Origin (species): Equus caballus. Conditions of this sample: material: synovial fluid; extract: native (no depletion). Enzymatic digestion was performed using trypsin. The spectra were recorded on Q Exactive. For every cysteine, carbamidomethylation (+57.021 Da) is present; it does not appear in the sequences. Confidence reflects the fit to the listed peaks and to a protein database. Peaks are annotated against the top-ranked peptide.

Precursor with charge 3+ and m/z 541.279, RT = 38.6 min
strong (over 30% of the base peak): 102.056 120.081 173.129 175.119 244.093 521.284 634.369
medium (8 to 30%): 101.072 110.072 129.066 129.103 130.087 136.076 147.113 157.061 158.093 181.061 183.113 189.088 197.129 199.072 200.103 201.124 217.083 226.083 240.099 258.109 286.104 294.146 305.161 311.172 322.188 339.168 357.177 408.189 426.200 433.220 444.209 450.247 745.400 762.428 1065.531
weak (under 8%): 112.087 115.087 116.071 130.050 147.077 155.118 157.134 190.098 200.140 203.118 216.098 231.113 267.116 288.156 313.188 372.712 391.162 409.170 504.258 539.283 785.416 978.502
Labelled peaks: Imm-Q 101.072, a1 102.056, Imm-R-NH3 112.087, Imm-F 120.081, y1-NH3 158.093, internal IS-CO 173.129, y1 175.119, internal IS-H2O 183.113, internal SE-CO 189.088, internal SE-H2O 199.072, internal AQ 200.103, internal IS 201.124, a2 216.098, internal SE 217.083, b2-H2O 226.083, internal EQ-H2O 240.099, b2 244.093, internal EQ 258.109, internal SIS 288.156, y2-NH3 305.161, internal QLA 313.188, y2 322.188, b3-H2O 339.168, b3 357.177, b4-H2O 426.200, y3-NH3 433.220, b4 444.209, y3 450.247, y4-NH3 504.258, y4 521.284, b5-H2O 539.283, y5 634.369, y6-NH3 745.400, y6 762.428, y8 978.502, y9 1065.531
Interpretation: ENISISSEQLAQFR
Confidence: 0.99
Elemental formula: C69H112N20O25
Calculated mass: 1620.8107 Da
Share of listed intensity explained: 74%
Bond coverage: 11 of 13
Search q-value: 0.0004
Protein: Carbonic anhydrase (CA1, F6ZBG0)
Residues: 215-228
Species: Equus caballus
Observed mass: 1620.815 Da
Order not shown by the fragments: E1-N2, S7-E8